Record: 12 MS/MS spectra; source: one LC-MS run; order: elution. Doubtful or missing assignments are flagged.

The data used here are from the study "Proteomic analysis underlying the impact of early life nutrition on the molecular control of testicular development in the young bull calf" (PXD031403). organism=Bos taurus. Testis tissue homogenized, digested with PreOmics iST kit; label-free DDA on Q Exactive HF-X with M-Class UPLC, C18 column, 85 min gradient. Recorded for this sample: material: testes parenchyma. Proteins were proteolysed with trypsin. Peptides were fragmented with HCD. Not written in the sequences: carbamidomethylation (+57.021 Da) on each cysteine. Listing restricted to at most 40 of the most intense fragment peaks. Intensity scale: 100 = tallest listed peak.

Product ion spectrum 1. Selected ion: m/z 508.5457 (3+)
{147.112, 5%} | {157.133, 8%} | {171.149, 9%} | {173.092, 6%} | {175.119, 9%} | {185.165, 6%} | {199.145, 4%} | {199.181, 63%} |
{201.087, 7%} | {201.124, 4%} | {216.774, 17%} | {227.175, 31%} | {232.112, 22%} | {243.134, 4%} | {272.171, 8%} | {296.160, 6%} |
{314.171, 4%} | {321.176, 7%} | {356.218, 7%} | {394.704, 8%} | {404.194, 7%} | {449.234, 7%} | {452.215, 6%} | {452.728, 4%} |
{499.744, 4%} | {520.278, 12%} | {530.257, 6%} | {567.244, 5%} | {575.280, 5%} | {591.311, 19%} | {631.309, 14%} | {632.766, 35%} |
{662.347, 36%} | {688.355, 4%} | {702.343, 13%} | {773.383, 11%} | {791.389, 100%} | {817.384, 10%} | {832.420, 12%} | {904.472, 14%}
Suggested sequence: CVMDDDNEVRDR 0.90
What each peak is: 175.119 -> y(1); 232.112 -> a(2); 394.704 -> y(6)++; 452.215 -> y(7)++; 567.244 -> y(9)++; 632.766 -> y(10)++

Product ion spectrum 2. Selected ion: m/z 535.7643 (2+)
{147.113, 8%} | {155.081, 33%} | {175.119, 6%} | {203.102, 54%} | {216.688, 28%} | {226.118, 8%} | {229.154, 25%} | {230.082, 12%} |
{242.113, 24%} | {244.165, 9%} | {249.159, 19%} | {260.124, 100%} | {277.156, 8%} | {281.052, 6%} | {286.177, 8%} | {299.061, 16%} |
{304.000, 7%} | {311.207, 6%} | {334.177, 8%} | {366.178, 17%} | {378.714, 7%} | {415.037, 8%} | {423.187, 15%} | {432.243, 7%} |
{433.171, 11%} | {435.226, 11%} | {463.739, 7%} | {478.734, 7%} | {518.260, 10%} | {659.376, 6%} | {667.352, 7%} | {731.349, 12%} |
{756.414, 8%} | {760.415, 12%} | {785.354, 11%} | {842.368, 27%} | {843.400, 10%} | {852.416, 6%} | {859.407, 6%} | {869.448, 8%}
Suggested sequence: SGGPSRDQGPL 0.90
What each peak is: 229.154 -> y(2); 286.177 -> y(3); 334.177 -> y(6)-H2O++; 435.226 -> y(8)++; 463.739 -> y(9)++; 667.352 -> y(6)-H2O; 785.354 -> b(8); 842.368 -> b(9); 852.416 -> y(8)-NH3; 869.448 -> y(8)

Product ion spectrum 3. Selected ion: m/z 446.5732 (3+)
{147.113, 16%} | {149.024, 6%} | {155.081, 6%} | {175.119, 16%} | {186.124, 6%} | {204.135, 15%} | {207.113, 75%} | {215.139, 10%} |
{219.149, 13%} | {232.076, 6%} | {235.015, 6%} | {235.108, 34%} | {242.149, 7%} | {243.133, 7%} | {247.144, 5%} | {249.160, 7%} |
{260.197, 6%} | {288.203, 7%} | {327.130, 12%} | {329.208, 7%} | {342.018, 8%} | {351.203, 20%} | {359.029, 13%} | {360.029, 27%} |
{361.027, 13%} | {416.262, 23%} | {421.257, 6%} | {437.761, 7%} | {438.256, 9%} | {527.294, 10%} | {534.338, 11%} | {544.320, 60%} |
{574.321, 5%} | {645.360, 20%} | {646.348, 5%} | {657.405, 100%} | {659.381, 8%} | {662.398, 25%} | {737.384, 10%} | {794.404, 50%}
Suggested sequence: LELEGHSPSGLAK 0.90
What each peak is: 147.113 -> y(1); 215.139 -> a(2); 243.133 -> b(2); 659.381 -> y(7)

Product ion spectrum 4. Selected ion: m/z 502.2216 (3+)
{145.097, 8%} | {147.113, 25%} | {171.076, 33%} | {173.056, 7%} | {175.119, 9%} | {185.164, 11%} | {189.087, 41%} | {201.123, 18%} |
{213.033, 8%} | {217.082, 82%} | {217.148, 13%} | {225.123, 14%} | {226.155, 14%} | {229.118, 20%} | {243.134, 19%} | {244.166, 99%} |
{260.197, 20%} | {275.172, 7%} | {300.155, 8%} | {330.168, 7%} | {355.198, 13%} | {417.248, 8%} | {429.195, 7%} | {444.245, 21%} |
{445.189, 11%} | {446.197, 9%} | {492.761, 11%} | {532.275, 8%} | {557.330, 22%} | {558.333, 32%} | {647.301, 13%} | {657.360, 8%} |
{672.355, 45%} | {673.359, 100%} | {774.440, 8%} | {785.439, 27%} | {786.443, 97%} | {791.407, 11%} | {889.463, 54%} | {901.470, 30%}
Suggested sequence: VFNHNDMDDLER 0.90
What each peak is: 175.119 -> y(1); 417.248 -> y(3); 532.275 -> y(4); 647.301 -> y(5)

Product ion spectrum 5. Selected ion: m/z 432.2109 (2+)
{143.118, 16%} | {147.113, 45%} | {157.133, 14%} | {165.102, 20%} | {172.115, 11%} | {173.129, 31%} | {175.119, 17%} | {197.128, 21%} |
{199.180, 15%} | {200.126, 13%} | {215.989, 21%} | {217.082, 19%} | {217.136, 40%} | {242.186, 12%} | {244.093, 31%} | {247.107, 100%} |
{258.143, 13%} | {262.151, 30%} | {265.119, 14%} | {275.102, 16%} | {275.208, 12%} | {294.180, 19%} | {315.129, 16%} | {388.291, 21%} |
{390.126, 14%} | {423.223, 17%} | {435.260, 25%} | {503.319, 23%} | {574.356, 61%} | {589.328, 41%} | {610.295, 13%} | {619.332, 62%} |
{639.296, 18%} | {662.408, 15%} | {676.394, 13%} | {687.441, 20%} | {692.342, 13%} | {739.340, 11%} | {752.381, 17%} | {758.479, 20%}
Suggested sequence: [-17.0265]-QLYEAEK 0.90
What each peak is: 147.113 -> y(1); 197.128 -> a(2); 258.143 -> y(2)-H2O; 639.296 -> y(5); 752.381 -> y(6)

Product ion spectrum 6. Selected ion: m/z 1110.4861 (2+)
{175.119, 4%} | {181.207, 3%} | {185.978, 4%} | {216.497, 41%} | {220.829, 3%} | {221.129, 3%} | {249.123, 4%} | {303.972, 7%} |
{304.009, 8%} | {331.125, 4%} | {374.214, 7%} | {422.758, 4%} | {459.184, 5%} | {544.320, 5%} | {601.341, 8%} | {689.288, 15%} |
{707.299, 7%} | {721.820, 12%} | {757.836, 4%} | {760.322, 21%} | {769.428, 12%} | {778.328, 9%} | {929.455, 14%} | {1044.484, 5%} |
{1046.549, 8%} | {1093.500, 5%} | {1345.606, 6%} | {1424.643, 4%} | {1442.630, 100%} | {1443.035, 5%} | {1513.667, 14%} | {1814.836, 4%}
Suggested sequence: TFASGDGAAPGDEDCPAGGLAQR 0.99
What each peak is: 175.119 -> y(1); 221.129 -> a(2); 249.123 -> b(2); 331.125 -> int ASGD; 374.214 -> y(3); 544.320 -> y(5); 601.341 -> y(6); 689.288 -> b(8)-H2O; 707.299 -> b(8); 721.820 -> y(14)++; 760.322 -> b(9)-H2O; 769.428 -> y(8); 778.328 -> b(9); 929.455 -> y(9); 1044.484 -> y(10); 1442.630 -> y(14); 1513.667 -> y(15)

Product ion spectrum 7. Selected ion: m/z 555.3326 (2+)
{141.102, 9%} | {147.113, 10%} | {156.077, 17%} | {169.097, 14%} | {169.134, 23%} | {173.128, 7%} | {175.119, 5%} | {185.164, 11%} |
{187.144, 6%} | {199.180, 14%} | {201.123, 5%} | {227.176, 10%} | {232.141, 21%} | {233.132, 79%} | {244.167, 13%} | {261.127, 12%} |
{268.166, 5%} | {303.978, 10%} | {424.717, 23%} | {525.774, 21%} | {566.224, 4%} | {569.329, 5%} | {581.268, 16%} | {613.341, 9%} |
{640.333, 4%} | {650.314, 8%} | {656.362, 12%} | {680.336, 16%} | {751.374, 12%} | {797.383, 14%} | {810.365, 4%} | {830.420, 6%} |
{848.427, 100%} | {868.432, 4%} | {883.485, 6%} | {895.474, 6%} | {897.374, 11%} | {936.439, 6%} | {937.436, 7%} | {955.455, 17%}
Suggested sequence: LIVQSPIDPK 0.90
What each peak is: 147.113 -> y(1); 199.180 -> a(2); 227.176 -> b(2); 244.167 -> y(2); 569.329 -> y(5); 656.362 -> y(6); 883.485 -> y(8)
Looks chimeric with: M[+15.9949]LPAVSFDGR/2 at m/z 554.78, with 175.119 -> y(1); 232.141 -> y(2); 261.127 -> b(2); 581.268 -> y(5); 680.336 -> y(6); 751.374 -> y(7); 848.427 -> y(8)

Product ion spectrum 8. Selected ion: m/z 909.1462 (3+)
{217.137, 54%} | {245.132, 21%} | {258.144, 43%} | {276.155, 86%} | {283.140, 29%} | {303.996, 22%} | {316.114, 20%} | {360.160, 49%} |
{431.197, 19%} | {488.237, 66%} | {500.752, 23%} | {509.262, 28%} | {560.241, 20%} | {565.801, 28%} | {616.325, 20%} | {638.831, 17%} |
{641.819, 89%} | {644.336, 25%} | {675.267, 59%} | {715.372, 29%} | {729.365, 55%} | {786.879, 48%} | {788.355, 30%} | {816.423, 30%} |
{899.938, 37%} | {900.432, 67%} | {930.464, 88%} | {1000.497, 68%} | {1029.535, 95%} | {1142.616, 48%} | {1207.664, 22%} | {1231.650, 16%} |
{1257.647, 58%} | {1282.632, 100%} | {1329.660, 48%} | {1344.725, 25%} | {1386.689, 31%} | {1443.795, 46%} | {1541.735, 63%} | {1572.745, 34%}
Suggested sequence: ITPVVQQHQEALVPGQPQLNVCNR 0.60; or anything else 0.40
What each peak is: 283.140 -> int PGQ; 500.752 -> y(8)++; 616.325 -> b(11)++; 641.819 -> y(11)++; 1000.497 -> y(8); 1231.650 -> b(11); 1282.632 -> y(11); 1344.725 -> b(12); 1443.795 -> b(13)

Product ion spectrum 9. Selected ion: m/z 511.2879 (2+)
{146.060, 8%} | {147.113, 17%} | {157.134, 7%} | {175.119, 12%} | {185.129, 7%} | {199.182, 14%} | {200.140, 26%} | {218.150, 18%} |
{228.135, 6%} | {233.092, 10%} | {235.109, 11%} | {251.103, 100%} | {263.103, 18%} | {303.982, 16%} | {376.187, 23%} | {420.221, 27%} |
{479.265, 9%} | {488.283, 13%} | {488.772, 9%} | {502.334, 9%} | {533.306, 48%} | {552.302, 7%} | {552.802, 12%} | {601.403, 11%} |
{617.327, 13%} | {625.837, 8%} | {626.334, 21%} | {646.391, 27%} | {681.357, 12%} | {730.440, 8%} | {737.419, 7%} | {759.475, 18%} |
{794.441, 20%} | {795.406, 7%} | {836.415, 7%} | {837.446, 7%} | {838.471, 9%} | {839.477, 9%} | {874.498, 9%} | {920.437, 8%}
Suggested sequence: FDLLISSAR 0.99
What each peak is: 175.119 -> y(1); 235.109 -> a(2); 263.103 -> b(2); 376.187 -> b(3); 420.221 -> y(4); 533.306 -> y(5); 646.391 -> y(6); 759.475 -> y(7); 874.498 -> y(8)

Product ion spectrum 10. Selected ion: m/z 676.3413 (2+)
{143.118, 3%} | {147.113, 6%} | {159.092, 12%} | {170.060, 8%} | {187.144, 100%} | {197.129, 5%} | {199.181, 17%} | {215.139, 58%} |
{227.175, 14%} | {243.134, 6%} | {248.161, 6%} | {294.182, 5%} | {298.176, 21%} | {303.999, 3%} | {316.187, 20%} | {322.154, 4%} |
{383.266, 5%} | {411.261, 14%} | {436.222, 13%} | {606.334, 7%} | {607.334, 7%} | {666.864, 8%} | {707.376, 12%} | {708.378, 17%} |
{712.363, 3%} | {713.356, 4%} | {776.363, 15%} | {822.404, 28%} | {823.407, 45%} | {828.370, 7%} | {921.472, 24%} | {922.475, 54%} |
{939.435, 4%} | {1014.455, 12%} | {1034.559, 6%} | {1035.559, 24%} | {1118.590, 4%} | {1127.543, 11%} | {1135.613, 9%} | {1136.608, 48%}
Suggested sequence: LLWYPVM[+15.9949]NGDK 0.90
What each peak is: 147.113 -> y(1); 159.092 -> imm(W); 199.181 -> a(2); 227.175 -> b(2); 712.363 -> y(7)-CH4SO; 776.363 -> y(7); 939.435 -> y(8)
Looks chimeric with: TLTIVDTGIGMTK/2 at m/z 675.37, with 215.139 -> b(2); 248.161 -> y(2); 316.187 -> b(3); 436.222 -> y(4); 707.376 -> y(7); 822.404 -> y(8); 921.472 -> y(9); 1034.559 -> y(10)

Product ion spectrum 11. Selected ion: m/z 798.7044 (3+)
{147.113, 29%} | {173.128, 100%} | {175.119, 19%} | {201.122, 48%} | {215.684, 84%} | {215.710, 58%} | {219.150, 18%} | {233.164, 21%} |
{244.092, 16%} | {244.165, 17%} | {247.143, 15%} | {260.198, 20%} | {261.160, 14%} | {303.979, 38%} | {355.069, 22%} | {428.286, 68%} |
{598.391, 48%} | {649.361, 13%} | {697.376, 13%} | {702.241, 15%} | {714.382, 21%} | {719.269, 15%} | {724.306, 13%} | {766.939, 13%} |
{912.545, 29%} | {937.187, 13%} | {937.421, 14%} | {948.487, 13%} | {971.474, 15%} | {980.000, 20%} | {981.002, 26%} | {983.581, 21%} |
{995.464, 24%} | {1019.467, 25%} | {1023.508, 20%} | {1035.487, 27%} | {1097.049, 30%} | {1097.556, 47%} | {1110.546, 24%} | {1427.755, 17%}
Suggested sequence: QDM[+15.9949]EQAM[+15.9949]TPSEMANSLGLPALK 0.90
What each peak is: 147.113 -> y(1); 244.092 -> b(2); 260.198 -> y(2); 428.286 -> y(4); 598.391 -> y(6); 702.241 -> b(6)-NH3; 714.382 -> y(14)++; 719.269 -> b(6); 912.545 -> y(9); 983.581 -> y(10); 1427.755 -> y(14)

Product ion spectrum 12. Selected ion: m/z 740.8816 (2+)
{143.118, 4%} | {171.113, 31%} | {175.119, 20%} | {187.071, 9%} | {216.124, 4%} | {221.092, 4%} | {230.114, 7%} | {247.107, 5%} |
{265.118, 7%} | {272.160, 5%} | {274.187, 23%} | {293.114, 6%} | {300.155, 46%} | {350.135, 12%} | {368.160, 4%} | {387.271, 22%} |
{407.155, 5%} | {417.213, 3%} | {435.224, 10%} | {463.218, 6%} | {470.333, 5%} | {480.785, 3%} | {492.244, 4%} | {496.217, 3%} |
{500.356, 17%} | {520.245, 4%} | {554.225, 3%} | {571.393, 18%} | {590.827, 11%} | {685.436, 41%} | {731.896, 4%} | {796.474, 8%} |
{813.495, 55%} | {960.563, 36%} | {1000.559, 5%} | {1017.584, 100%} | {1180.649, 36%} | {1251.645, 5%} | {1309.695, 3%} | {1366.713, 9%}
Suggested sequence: TQMDGMSFLPILK 0.50; or anything else 0.50
What each peak is: 230.114 -> b(2); 470.333 -> y(4); 1251.645 -> y(11)
Looks chimeric with: LGEYGFQNALIVR/2 at m/z 740.40, with 171.113 -> b(2); 175.119 -> y(1); 274.187 -> y(2); 300.155 -> b(3); 387.271 -> y(3); 463.218 -> b(4); 500.356 -> y(4); 571.393 -> y(5); 685.436 -> y(6); 813.495 -> y(7); 960.563 -> y(8); 1017.584 -> y(9); 1180.649 -> y(10); 1309.695 -> y(11); 1366.713 -> y(12)